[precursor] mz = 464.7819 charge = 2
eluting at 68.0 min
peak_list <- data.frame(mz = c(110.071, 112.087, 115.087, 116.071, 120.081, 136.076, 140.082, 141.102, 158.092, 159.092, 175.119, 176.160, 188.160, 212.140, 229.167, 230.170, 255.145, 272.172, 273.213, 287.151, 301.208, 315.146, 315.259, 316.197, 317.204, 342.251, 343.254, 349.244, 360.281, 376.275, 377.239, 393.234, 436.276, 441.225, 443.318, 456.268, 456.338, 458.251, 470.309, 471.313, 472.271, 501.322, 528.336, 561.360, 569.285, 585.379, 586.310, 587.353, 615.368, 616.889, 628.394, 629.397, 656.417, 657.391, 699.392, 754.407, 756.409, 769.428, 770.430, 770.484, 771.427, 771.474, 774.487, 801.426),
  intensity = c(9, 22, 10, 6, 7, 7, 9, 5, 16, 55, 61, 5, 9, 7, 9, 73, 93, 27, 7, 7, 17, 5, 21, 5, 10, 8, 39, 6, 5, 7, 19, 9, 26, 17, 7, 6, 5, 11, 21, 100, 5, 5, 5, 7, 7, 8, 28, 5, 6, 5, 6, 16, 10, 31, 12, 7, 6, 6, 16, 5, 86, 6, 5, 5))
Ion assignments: 175.119: y1+, 112.087: immonium R-NH3, 158.092: y1-NH3+, 456.268: b4+
Possible identities:
* QTLIGQIR | 0.60

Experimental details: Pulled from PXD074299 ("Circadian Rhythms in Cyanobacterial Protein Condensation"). Sample: Synechococcus elongatus PCC 7942 = FACHB-805. The study asks how the circadian clock controls glycogen metabolism in the cyanobacterium Synechococcus elongatus PCC 7942, focusing on rhythmic condensation of glycogen synthase GlgA. Cells collected at dawn and dusk were separated into insoluble pellet and soluble supernatant fractions, and their proteomes were compared by TMT-labelled quantitative proteomics. Conditions of this sample: strain: PCC 7942; time: dusk; extract: insoluble pellet fraction. Peptides were produced with trypsin as the protease. Recorded with HCD fragmentation (instrument: Orbitrap Fusion Lumos).